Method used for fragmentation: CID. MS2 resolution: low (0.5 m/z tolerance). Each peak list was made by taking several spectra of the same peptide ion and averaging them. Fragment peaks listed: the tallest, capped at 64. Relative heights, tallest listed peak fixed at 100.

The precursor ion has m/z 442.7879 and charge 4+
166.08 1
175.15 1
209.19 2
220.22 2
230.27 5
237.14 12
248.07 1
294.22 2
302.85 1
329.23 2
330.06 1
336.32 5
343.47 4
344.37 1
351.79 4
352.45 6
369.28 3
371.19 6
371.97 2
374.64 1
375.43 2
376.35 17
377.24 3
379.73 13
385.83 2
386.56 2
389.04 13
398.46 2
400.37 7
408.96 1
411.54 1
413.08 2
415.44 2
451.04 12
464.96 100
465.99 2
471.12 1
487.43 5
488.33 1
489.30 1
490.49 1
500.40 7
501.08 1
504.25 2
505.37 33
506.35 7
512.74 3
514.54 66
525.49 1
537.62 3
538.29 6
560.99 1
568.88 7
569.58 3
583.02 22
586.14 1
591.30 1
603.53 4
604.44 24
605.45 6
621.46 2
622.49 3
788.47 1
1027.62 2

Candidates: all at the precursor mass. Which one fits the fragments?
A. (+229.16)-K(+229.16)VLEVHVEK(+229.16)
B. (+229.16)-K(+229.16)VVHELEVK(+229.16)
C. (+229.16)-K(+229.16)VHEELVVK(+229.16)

(A)
Matched b and y ions stand at 15 for A, 9 for B and 8 for C.

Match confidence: 99%
Annotated peaks: 371.19 -> y4++, 376.35 -> y1, 377.24 -> y1 13C, 400.37 -> b3++, 464.96 -> b4++, 487.43 -> y2-H2O, 488.33 -> y2-H2O 13C, 505.37 -> y2, 506.35 -> y2 13C, 514.54 -> b5++, 583.02 -> b6++, 604.44 -> y3, 605.45 -> y3 13C